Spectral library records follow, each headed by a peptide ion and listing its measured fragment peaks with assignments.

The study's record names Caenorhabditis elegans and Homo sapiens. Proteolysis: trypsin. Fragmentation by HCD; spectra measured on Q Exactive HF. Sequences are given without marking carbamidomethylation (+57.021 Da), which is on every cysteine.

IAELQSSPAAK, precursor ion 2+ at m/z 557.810
84.045 (13) <Imm-E-H2O>
84.081 (24) <Imm-K-NH3>
86.097 (94) <Imm-L/I>
88.040 (4)
101.072 (11) <Imm-Q>
102.056 (29) <Imm-E>
110.072 (100)
112.051 (10)
115.087 (9)
120.081 (12)
128.071 (4)
129.066 (5)
129.102 (42) <y1-H2O+>
130.087 (22) <y1-NH3+>
136.063 (5)
136.076 (22)
138.066 (4)
143.118 (6)
144.102 (22)
147.113 (47) <y1+>
154.050 (4)
157.134 (33) <a2+>
158.093 (4)
159.091 (5)
159.113 (8)
169.097 (5)
171.077 (5)
171.113 (4)
173.128 (5)
175.119 (14)
177.103 (4)
185.129 (44) <b2+>
187.108 (6)
189.087 (11)
195.088 (4)
197.128 (9)
198.124 (6)
199.072 (6)
199.107 (5)
200.139 (6) <y2-H2O+>
201.087 (11)
201.124 (10) <y2-NH3+>
210.046 (4)
213.088 (6)
214.155 (4)
215.139 (10)
216.135 (9)
217.082 (11)
218.149 (8) <y2+>
223.155 (11)
225.124 (5)
226.119 (20)
234.145 (36)
235.118 (29)
237.124 (4)
240.134 (6) <internal-PAA>
242.149 (8)
243.134 (4)
244.165 (6)
251.151 (17)
258.144 (5)
265.118 (4)
294.182 (6)
314.171 (21) <b3+>
339.204 (12)
345.170 (20)
353.179 (4)
359.193 (19)
363.184 (6)
383.166 (7)
386.240 (27) <y4+>
411.163 (8)
452.282 (6)
454.196 (4)
471.716 (5)
473.271 (9) <y5+>
476.260 (5)
489.267 (7)
526.251 (6)
540.279 (9)
548.798 (15) <precursor-H2O++>
553.270 (4)
560.305 (21) <y6+>
568.285 (4)
589.347 (6)
639.337 (4)
670.353 (6) <y7-H2O+>
671.333 (10) <y7-NH3+>
688.362 (14) <y7+>
715.338 (6)
734.396 (4)
752.418 (12)
769.348 (6)
784.363 (5)
801.447 (11) <y8+>
863.445 (9)
930.486 (9) <y9+>
942.421 (4)
977.526 (11)
1001.524 (9) <y10+>
Confidence in the match: very high, 99%